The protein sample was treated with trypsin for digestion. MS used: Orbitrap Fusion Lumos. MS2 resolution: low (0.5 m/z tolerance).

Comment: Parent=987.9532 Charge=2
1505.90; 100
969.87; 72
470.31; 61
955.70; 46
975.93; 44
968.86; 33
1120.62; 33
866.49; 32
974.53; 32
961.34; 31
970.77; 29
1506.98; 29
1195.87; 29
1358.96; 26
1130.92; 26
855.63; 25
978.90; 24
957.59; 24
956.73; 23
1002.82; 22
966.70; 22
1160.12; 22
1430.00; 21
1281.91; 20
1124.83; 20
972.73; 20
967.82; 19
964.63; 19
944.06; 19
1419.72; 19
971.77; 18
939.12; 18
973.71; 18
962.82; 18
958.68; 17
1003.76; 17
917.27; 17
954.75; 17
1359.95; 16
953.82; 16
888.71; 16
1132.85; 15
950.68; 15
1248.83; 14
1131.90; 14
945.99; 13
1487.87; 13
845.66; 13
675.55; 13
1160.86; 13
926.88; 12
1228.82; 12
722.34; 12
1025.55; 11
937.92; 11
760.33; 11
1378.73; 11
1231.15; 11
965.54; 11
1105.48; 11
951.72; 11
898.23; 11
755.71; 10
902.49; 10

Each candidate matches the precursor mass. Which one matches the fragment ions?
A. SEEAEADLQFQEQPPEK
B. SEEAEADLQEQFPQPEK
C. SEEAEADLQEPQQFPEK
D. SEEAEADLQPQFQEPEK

Choice A, SEEAEADLQFQEQPPEK.

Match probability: 99%
Fragment annotation:
y4: 470.31
b8: 845.66
y7: 855.63
b9-H2O: 955.70
b9-H2O iso1: 956.73
y8: 1002.82
y8 iso1: 1003.76
b10: 1120.62
y9: 1130.92
y9 iso1: 1131.90
b11: 1248.83
y11: 1358.96
y11 iso1: 1359.95
y12: 1430.00
b13-H2O: 1487.87
b13: 1505.90
b13 iso1: 1506.98